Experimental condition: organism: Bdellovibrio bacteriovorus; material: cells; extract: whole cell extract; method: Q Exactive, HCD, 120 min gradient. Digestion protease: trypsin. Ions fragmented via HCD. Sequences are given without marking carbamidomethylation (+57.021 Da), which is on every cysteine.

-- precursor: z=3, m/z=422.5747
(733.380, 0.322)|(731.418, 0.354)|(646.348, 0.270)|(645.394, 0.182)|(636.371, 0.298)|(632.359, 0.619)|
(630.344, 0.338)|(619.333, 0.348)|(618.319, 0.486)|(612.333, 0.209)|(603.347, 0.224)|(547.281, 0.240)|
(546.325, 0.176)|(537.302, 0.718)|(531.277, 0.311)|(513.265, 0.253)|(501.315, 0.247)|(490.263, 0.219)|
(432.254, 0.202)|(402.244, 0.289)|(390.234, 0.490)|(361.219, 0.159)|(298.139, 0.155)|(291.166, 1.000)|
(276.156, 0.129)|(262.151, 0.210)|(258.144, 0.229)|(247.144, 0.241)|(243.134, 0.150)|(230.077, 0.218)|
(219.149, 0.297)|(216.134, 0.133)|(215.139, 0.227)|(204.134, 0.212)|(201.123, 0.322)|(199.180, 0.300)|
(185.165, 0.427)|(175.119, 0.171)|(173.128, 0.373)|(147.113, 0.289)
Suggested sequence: SKVDTVVFVSGK
Est. probability: 0.99
Close rivals: none found
Calculated mass: 1264.7027 Da; Error: -0.3 ppm; Matched intensity: 35%; Cleavages seen: 8 of 11; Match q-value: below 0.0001; Measured neutral mass: 1264.702 Da
Ion assignments:
y3 291.166
y5 537.302
y4 390.234
b6 630.344
b5 531.277
y6 636.371
y1 147.113
b5-H2O 513.265
y2 204.134
b6-H2O 612.333
b2 216.134